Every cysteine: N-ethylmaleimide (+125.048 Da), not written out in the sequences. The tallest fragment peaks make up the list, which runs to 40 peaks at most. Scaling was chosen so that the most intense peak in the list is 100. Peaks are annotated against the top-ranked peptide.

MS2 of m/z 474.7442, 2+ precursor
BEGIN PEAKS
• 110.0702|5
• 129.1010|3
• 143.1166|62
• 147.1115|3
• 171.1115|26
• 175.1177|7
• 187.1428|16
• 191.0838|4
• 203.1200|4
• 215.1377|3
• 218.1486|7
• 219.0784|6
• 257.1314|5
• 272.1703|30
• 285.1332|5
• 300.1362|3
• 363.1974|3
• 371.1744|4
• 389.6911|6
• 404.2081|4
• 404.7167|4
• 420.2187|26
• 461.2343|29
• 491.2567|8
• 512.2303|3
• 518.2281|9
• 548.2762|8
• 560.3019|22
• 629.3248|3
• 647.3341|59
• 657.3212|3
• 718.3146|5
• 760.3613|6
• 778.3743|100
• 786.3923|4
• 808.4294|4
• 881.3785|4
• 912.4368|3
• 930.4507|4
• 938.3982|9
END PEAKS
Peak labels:
mz,ion
147.1115,y1
218.1486,y2
404.2081,y4
461.2343,y5
560.3019,y6
647.3341,y7
778.3743,y8
389.6911,y8²⁺
171.1115,b2
129.1010,y1-H2O
629.3248,y7-H2O
760.3613,y8-H2O
371.1744,b4-H2O
143.1166,a2
191.0838,int MS-CO
219.0784,int MS
Peptide candidates:
#1 AVMSVGGEAK, 99%
Formula: C39H69N11O14S; Calculated mass: 947.4746 Da; Mass error: -0.8 ppm; Matched intensity: 66%; Backbone bonds with an ion: 7 of 9; Observed mass: 947.474 Da; Order taken from the database: A1-V2, G7-E8

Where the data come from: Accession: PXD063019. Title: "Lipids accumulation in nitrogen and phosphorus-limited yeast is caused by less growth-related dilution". The study's record names Yarrowia lipolytica and Rhodotorula toruloides. Conditions of this sample: strain: IFO0880; material: cells; method: label-free data-dependent acquisition, Orbitrap Fusion Lumos. For digestion, trypsin was used. Acquired with HCD fragmentation.